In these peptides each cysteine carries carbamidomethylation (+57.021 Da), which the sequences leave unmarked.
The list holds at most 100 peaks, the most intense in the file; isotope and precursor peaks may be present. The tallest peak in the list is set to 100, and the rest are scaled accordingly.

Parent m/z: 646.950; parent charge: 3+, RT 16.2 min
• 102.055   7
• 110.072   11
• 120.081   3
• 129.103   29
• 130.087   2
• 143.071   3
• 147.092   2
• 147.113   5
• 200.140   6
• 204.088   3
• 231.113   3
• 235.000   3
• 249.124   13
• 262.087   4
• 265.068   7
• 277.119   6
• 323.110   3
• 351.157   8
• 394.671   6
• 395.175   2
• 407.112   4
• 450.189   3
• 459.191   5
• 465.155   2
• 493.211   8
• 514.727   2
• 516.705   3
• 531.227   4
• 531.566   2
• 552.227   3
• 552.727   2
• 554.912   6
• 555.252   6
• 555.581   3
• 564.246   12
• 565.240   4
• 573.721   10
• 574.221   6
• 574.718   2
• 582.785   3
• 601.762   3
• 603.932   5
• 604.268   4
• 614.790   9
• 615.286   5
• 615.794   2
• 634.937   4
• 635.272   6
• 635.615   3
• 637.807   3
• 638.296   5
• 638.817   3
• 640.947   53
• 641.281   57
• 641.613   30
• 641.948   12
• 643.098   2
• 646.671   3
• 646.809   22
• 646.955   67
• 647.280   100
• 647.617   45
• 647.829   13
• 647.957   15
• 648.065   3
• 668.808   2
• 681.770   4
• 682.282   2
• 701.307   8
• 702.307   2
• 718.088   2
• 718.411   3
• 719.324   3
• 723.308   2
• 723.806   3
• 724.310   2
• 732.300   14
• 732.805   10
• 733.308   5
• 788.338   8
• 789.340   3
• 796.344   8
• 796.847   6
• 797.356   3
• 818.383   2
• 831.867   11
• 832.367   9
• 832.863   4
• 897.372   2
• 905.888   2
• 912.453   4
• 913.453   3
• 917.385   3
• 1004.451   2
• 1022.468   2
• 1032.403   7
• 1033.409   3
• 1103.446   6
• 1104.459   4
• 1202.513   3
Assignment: EFAKTCVADESHAGCEK, 99%
Elemental formula: C79H123N23O30S2
Calculated mass: 1937.8248 Da
Cleavages seen: 14 of 16
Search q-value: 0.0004
Organism: Bos taurus
Neutral mass: 1937.828 Da
Annotated peaks: y1 (147.113), y4 (493.211), y5 (564.246), y6 (701.307), y6^2 (351.157), y7 (788.338), y7^2 (394.671), y8 (917.385), y8^2 (459.191), y9 (1032.403), y9^2 (516.705), y10 (1103.446), y10^2 (552.227), y11 (1202.513), y11^2 (601.762), y12^2 (681.770), y13^2 (732.300), y14^2 (796.344), y15^2 (831.867), y15^3 (554.912), y16^3 (603.932), b2 (277.119), b9 (1022.468), y1-18 (129.103), y1-17 (130.087), y8-18^2 (450.189), b6-18 (719.324), b7-18 (818.383), b9-18 (1004.451), a1 (102.055), a2 (249.124), precursor-18^3 (640.947), precursor^3 (646.955), internal AK (200.140), internal TC (262.087), Imm-H (110.072), Imm-F (120.081), y7^2 isotope (395.175), y10^2 isotope (552.727), y16^3 isotope (604.268), precursor-18^3 isotope (641.281), precursor-18^3 2nd isotope (641.613), precursor-18^3 3rd isotope (641.948), y6 isotope (702.307), y13^2 isotope (732.805), y13^2 2nd isotope (733.308), y7 isotope (789.340), y14^2 isotope (796.847), y15^2 isotope (832.367), y15^2 2nd isotope (832.863), y9 isotope (1033.409), y10 isotope (1104.459)

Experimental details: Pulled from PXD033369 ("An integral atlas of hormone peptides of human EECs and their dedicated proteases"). Sample organism: Homo sapiens. Recorded for this sample: genotype: wild type. Sample preparation did not include digestion with a protease. Acquisition instrument: Orbitrap Exploris 480.